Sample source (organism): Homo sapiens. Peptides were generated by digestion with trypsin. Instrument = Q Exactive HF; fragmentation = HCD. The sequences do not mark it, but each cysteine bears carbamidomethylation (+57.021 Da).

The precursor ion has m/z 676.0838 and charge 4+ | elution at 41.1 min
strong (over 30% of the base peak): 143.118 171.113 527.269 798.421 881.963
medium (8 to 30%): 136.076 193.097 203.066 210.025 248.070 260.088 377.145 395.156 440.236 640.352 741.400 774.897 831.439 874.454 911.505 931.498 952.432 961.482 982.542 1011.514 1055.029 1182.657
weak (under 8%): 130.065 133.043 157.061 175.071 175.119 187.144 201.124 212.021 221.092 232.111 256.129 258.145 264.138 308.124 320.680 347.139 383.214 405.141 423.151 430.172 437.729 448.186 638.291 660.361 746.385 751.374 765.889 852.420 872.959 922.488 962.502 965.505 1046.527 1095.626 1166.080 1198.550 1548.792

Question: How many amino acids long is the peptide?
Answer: 27 residues long.

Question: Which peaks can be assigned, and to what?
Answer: y1 (175.119), y3 (383.214), y4 (440.236), y5 (527.269), y5^2+ (264.138), y6 (640.352), y6^2+ (320.680), y7 (741.400), y8 (798.421), y9 (911.505), y10 (982.542), y11 (1095.626), y12 (1182.657), y13^2+ (660.361), y15^2+ (746.385), y16 (1548.792), y16^2+ (774.897), y17^2+ (831.439), y18^2+ (881.963), y19^2+ (931.498), y20^2+ (1011.514), y21^2+ (1055.029), b2 (171.113), b3 (258.145), y16-H2O^2+ (765.889), y18-H2O^2+ (872.959), y19-H2O^2+ (922.488), a2 (143.118), internal SD-CO (175.071), internal GY-CO (193.097), internal VT (201.124), internal SD (203.066), internal GY (221.092), internal SC (248.070), internal SDG (260.088), internal GYS (308.124), internal SCV (347.139), internal SDGY (423.151), internal SCVT (448.186), imm(C(cam)) (133.043), imm(Y) (136.076)

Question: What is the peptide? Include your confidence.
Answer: AVSDGYSCVTLGGDHSLAIGTISGHAR - 99%

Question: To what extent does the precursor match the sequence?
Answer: Using the theoretical m/z of 676.0804, one obtains an error of +5.0 ppm.

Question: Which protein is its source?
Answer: Arginase-2, mitochondrial (ARG2, P78540), residues 106 to 132.

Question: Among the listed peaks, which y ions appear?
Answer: y1, y3, y4, y5, y6, y7, y8, y9, y10, y11, y12, y13, y15, y16, y17, y18, y19, y20 and y21.